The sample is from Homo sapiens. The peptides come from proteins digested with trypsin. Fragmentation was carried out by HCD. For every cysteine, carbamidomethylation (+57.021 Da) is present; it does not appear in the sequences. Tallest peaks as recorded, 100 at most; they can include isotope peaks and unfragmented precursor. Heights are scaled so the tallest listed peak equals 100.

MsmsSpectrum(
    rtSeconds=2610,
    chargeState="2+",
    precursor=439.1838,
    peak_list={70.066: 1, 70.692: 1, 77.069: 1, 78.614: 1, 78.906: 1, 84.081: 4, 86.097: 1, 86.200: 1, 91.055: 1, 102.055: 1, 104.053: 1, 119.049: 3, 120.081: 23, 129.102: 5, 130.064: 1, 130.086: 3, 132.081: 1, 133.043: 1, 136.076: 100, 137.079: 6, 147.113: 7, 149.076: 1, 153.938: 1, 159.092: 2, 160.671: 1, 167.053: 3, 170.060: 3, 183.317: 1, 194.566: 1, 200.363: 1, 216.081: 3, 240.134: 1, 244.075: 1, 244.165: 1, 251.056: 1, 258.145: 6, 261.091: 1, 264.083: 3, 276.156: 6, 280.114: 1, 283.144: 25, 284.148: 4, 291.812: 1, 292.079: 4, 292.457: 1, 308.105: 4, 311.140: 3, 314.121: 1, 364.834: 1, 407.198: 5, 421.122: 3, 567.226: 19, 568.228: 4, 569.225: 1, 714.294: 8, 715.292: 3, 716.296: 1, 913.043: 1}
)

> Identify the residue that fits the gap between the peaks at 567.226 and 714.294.
The gap comes to 147.068. The residue that fits is phenylalanine (F), residue mass 147.068.

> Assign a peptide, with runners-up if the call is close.
#1 YFCMEK [almost certain, 99%]

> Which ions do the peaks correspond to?
136.076 imm(Y) | 283.144 a2 | 120.081 imm(F) | 567.226 y4 | 714.294 y5 | 147.113 y1 | 137.079 imm(Y) isotope | 276.156 y2 | 258.145 y2-H2O | 407.198 y3 | 129.102 y1-H2O | 308.105 internal FC | 292.079 internal CM | 84.081 imm(K-NH3) | 284.148 a2 isotope | 568.228 y4 isotope | 311.140 b2 | 264.083 internal CM-CO | 421.122 internal CME | 715.292 y5 isotope | 130.086 y1-NH3 | 133.043 imm(C(cam)) | 104.053 imm(M) | 716.296 y5 2nd isotope | 261.091 internal ME | 102.055 imm(E)

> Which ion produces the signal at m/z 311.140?
m/z: 311.140 | Ion: b2 | Description: the first 2 residues (YF), charge 1+

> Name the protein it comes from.
Serine-protein kinase ATM (ATM, Q13315), residues 2833 to 2838.

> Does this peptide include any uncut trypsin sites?
No missed sites.